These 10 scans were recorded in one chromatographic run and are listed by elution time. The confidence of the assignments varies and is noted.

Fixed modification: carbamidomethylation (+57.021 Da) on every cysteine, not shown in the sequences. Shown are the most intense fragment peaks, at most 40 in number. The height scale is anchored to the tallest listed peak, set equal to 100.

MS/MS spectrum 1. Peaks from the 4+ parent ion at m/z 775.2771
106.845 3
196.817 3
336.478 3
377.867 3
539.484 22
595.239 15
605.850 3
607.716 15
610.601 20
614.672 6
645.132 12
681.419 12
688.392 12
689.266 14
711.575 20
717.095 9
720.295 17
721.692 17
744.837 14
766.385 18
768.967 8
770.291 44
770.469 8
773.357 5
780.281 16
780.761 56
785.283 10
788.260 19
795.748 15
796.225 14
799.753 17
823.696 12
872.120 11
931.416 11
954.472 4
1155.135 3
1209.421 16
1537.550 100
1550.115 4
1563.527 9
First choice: no peptide assigned

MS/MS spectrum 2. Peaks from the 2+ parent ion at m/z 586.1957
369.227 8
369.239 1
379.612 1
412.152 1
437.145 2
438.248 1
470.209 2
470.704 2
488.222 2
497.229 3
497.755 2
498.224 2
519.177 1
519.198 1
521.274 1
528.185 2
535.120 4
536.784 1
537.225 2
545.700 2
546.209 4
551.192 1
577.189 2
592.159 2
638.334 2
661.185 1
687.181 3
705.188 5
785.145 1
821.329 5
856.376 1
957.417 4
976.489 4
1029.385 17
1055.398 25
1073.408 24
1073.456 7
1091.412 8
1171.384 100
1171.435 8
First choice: HDS[+79.9663]DTS[+79.9663]PPR 85%
Fragment annotation: 1171.38 p, 369.23 y3, 705.19 b6-H3PO4, 821.33 y7-H3PO4, 535.12 b4, 577.19 p-H2O^2, 437.15 b4-H3PO4, 438.25 y4-H3PO4, 519.20 y4-NH3, 785.15 b6-H2O

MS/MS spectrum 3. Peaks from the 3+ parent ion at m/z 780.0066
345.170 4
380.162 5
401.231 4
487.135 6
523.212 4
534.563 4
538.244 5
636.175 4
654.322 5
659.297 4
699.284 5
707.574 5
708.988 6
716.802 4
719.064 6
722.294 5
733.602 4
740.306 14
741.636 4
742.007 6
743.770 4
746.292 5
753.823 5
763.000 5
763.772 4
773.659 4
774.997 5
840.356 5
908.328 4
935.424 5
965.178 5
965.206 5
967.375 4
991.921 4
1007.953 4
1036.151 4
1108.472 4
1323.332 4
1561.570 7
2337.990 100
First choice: VQQSSESSTSSPSQHEAT[+79.9663]PGAR 50%
Fragment annotation: 2337.99 p, 840.36 y16^2, 991.92 y19^2, 1108.47 b11, 659.30 b6

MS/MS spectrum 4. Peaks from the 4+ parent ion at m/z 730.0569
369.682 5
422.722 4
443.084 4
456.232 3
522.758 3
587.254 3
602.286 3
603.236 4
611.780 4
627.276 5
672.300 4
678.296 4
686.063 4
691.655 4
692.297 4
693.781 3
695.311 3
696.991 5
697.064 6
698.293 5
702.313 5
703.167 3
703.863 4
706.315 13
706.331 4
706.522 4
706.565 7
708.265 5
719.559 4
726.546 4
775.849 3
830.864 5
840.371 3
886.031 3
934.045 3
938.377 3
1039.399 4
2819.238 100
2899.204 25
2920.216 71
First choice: no reliable match

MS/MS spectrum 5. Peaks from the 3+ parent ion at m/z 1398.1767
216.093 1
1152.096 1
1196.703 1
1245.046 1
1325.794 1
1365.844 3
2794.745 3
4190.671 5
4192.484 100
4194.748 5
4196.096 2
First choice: no peptide assigned

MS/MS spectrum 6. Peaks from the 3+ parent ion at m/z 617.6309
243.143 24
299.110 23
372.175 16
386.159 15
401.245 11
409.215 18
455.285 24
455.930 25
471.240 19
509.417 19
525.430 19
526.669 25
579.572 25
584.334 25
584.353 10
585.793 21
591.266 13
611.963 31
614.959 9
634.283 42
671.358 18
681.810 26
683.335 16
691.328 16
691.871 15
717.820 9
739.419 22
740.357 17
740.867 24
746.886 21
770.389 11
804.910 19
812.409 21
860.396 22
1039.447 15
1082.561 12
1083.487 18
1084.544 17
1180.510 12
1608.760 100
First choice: IEEVLSPEGSPSKS[+79.9663]PSK 50%; or IEEVLSPEGS[+79.9663]PSKSPSK 20%; or IEEVLSPEGSPSKSPS[+79.9663]K 10%; or IEEVLSPEGSPS[+79.9663]KSPSK 10%
Fragment annotation (top candidate): 1608.76 y15, 634.28 y12^2, 611.96 p-NH3^3, 681.81 y13-H2O^2, 584.33 b5, 860.40 y16-H2O^2, 471.24 b4, 671.36 b6, 1083.49 y10, 740.36 y14^2, 372.18 b3, 1082.56 y11-H3PO4, 1180.51 y11

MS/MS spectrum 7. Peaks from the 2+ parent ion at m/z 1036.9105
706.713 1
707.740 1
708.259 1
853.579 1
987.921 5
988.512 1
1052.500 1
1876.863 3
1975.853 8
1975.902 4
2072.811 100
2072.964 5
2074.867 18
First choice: TAS[+79.9663]ETRSEGS[+79.9663]EYEEIPK 5%; or TAS[+79.9663]ETRS[+79.9663]EGSEYEEIPK 5%; or TASETRS[+79.9663]EGS[+79.9663]EYEEIPK 5%; or TAS[+79.9663]ET[+79.9663]RSEGSEYEEIPK 5%
Fragment annotation (top candidate): 2072.81 p, 987.92 p-H3PO4^2, 708.26 b6-H2O

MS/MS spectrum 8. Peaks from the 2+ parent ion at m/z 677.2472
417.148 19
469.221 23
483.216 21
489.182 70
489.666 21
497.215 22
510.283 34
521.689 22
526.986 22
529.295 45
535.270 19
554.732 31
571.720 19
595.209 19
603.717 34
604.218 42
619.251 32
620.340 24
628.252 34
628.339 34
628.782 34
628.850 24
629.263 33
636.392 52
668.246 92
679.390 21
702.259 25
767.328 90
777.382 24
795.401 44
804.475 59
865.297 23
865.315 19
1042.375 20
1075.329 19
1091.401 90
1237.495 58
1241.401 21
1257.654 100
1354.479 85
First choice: unassigned

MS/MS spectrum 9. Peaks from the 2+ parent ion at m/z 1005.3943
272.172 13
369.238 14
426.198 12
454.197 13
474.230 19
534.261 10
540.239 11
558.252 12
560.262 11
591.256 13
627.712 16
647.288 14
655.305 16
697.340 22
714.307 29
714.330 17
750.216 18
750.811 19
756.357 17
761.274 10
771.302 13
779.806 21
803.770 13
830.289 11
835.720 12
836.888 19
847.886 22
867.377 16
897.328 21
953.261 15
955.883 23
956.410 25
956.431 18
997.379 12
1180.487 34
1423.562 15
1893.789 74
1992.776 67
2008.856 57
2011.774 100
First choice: SLNSSSSS[+79.9663]PPSS[+79.9663]PTMMPR 15%; or SLNSSSSS[+79.9663]PPSSPT[+79.9663]MMPR 10%; or SLNSSSS[+79.9663]SPPSS[+79.9663]PTMMPR 5%; or SLNSSS[+79.9663]SSPPSS[+79.9663]PTMMPR 5%
Fragment annotation (top candidate): 1180.49 y10, 956.41 p-H3PO4^2, 714.33 y6-H2O, 1423.56 y13-H3PO4, 272.17 y2, 558.25 b6-H2O, 830.29 b8, 761.27 y13^2, 534.26 y4

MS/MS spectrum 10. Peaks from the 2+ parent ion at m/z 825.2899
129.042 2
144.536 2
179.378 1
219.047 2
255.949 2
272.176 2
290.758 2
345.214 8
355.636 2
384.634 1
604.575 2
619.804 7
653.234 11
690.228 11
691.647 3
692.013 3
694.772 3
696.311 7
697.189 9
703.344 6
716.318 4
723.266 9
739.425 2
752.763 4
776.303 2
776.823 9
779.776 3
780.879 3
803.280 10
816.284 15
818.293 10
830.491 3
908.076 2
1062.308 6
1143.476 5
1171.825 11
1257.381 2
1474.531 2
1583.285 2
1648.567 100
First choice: not identified

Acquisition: The sample material stems from Homo sapiens. HEK293T cells expressing GFP-fused SRC kinase domain variants were compared with GFP-only control cells. Phosphopeptides were enriched and analysed by phosphoproteomics to study the effects of the variants. Sample details: strain: HEK293T; material: cell lysate; extract: TiO2 phosphopeptide enrichment. For digestion, trypsin was used.